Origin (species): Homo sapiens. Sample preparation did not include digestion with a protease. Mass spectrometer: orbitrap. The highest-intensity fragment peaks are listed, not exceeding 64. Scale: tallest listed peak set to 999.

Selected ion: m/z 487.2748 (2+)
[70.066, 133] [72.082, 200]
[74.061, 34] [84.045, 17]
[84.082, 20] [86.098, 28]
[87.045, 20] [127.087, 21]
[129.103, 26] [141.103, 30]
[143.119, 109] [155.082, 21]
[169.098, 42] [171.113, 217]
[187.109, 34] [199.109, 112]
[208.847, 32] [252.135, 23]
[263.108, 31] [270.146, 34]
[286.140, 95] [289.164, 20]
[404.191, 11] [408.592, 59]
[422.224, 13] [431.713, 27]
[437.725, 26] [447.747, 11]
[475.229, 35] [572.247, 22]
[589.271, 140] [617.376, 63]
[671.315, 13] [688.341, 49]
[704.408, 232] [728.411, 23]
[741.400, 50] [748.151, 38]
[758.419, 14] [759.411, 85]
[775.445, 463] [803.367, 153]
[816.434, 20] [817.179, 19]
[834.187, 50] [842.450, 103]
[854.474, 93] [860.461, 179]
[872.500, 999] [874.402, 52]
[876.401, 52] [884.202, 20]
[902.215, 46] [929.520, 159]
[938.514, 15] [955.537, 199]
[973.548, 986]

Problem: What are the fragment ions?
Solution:
mz,ion
617.376,y5
704.408,y6 +S
775.445,y7 +A
872.500,y8 +P
199.109,b2 +TP
270.146,b3 +A
728.411,b7
842.450,b8 +N
758.419,y7-NH3
252.135,b3-H2O
74.061,a1
171.113,a2
973.548,p
141.103,internal PA-CO
169.098,internal PA
70.066,imm(P)
84.082,imm(K-NH3)
86.098,imm(L/I)

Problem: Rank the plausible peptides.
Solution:
1) TPASSRKNL | 99%

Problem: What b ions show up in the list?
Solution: b2, b3, b7 and b8.

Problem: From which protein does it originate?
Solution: Neuron navigator 2 (NAV2, Q8IVL1), residues 981 to 989.